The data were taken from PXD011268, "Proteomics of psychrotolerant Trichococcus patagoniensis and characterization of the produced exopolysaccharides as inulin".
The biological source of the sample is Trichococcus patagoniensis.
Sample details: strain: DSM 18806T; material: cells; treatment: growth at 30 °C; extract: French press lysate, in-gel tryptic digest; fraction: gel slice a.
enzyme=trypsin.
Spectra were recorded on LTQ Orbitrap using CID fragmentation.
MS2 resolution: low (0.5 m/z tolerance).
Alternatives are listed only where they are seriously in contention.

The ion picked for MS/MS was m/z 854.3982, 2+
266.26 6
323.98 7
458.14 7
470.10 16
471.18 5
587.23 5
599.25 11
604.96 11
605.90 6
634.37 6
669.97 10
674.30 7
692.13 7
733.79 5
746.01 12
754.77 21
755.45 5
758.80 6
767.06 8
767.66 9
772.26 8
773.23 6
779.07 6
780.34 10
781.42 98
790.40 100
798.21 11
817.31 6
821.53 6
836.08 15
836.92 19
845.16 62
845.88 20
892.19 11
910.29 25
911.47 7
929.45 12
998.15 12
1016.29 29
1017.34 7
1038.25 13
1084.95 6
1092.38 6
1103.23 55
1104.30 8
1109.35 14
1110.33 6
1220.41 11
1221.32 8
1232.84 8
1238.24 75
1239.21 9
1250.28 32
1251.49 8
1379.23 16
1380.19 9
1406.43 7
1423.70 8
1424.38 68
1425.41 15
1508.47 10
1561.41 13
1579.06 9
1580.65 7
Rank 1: KAEEFSSMQAEWHK
Est. probability: 0.99
Modified residues: none; Molecular formula: C75H110N20O24S; Calculated mass: 1706.7723 Da; Matched intensity: 80%; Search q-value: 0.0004; Protein match: Phosphoenolpyruvate-protein phosphotransferase (C8U37_10192, A0A2T5IR09); Residues: 244-257; Protein's organism: Trichococcus patagoniensis; Precursor neutral mass: 1706.782 Da
Fragment annotation:
y13 2+ 790.40
b13 2+ or y13-H2O 2+ 781.42
b11 1238.24
b12 1424.38
precursor-H2O 2+ 845.16
y9 1103.23
y10 1250.28
y8 1016.29
b8 910.29
y12 2+ 754.77
y11 1379.23
y3 470.10
b12 M+1 1425.41
b10 1109.35
b9 1038.25
b13 1561.41
y7 929.45
y8-H2O 998.15
y4 599.25
b8-H2O 892.19
b5 604.96
y6 798.21
b11-H2O 1220.41
y12 1508.47
y5 669.97
y11 M+1 1380.19
b11 M+1 1239.21
y9 M+1 1104.30
b6 692.13
b4 458.14
b6-H2O 674.30
b12-H2O 1406.43
b8 M+1 911.47
y8 M+1 1017.34
b10 M+1 1110.33
b5 M+1 605.90
b7 779.07
b10-NH3 1092.38
y3 M+1 471.18
b5-H2O 587.23